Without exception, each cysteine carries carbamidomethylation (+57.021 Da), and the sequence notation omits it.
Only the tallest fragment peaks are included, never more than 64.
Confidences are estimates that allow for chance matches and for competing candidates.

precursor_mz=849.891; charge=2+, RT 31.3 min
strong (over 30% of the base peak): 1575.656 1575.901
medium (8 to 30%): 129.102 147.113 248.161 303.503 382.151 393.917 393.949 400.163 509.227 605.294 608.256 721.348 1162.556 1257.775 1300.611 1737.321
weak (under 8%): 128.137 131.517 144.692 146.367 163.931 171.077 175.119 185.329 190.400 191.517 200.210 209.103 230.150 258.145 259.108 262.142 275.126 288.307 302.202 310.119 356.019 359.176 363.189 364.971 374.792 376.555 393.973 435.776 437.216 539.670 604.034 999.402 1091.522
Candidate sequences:
1. DFHHAIDGGGSEIDTK | good
Molecular formula: C72H107N21O27 | Monoisotopic mass: 1697.7645 Da | Explained intensity: 32% | Cleavages seen: 7 of 15 | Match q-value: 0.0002 | Precursor neutral mass: 1697.767 Da | Order not shown by the fragments: D1-H3, D7-I13
Assignments:
147.113: y1 +K
248.161: y2 +T
363.189: y3 +D
1091.522: y11
1162.556: y12 +A
400.163: b3 +DFH
608.256: b5 +HA
721.348: b6 +I
129.102: y1-H2O
230.150: y2-H2O
382.151: b3-H2O
437.216: internal-HAID

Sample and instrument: The material is from Schistosoma mansoni. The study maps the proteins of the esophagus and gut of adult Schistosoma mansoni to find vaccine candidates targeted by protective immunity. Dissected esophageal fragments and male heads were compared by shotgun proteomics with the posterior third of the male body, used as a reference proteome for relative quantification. Sample details: material: esophageal fragment; time: adult, 45 days after mouse infection. Protein digestion was performed with trypsin.